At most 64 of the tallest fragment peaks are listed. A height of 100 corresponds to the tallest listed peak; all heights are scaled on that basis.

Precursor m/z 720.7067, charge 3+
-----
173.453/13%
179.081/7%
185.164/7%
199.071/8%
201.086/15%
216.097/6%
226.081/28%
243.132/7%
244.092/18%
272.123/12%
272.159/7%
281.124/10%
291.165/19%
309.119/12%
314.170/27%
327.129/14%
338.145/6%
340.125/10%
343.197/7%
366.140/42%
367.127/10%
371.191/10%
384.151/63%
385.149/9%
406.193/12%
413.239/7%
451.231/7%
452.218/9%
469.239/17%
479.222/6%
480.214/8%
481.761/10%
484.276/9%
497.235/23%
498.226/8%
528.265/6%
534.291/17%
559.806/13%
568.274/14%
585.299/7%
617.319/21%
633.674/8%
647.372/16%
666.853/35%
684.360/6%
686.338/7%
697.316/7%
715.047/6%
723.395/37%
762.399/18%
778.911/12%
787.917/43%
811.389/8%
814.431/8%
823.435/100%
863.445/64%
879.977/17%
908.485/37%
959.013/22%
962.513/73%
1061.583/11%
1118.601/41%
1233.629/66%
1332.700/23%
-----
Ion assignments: 291.165 y3 +SGK | 406.193 y4 +D | 534.291 y5 +K | 647.372 y6 +L | 762.399 y7 +D | 863.445 y8 +T | 962.513 y9 +V | 481.761 y9²⁺ | 1061.583 y10 +V | 1118.601 y11 +G | 559.806 y11²⁺ | 1233.629 y12 +D | 617.319 y12²⁺ | 1332.700 y13 +V | 666.853 y13²⁺ | 723.395 y14²⁺ +L | 787.917 y15²⁺ +E | 823.435 y16²⁺ +A | 879.977 y17²⁺ +L | 908.485 y18²⁺ +G | 959.013 y19²⁺ +T | 244.092 b2 +EN | 778.911 y15-H2O²⁺ | 814.431 y16-H2O²⁺ | 226.081 b2-H2O | 327.129 b3-H2O | 384.151 b4-H2O | 497.235 b5-H2O | 568.274 b6-H2O | 697.316 b7-H2O | 811.389 b8-NH3 | 216.097 a2 | 201.086 AE internal | 243.132 EL internal | 272.123 VDG internal | 272.159 TGL internal | 314.170 LAE internal | 343.197 TGLA internal | 371.191 GLAE internal | 413.239 AELV internal
What it could be:
  ENTGLAELVDGVVTDLKDSGK | 99%
Modifications: none; Mass error: +1.2 ppm; Intensity explained: 81%; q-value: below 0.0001; Protein's organism: [Clostridium] asparagiforme; Order not shown by the fragments: E1-N2, S19-K21

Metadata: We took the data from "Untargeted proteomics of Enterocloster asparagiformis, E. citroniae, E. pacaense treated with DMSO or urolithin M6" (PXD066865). Sample conditions: material: cell lysate; treatment: vehicle (DMSO); time: 4 h. The proteins were cleaved with trypsin. Source instrument: Orbitrap Fusion.